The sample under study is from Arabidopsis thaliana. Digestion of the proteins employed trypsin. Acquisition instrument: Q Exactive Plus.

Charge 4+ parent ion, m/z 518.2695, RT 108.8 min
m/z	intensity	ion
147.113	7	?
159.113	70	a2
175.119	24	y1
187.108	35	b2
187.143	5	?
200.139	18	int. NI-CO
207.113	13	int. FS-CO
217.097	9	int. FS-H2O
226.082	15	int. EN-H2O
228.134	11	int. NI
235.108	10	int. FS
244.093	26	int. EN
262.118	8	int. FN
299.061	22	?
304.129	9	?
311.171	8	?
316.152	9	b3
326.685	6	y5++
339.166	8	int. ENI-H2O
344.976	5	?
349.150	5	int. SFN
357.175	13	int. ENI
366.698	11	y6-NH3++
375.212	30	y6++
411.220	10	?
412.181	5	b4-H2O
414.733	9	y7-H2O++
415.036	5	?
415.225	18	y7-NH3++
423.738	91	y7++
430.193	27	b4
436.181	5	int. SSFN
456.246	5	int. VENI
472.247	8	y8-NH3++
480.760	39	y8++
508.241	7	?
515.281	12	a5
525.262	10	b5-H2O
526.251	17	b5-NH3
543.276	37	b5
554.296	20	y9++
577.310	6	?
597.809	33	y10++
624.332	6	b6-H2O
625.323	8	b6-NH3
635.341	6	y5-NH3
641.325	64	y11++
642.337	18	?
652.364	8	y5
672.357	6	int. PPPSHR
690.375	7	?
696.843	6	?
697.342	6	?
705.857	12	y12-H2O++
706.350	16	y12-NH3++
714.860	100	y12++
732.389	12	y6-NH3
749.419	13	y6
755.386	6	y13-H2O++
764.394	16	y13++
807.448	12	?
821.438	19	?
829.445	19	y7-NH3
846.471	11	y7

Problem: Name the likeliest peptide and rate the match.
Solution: SVENIVFSSFNPPPSHRR, 99%

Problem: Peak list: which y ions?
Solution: y1, y5, y6, y7, y8, y9, y10, y11, y12 and y13.

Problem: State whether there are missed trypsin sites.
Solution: 1, C-terminal to R17.

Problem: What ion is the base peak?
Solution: m/z 714.860, ion y12++, the last 12 residues (FSSFNPPPSHRR), charge 2+.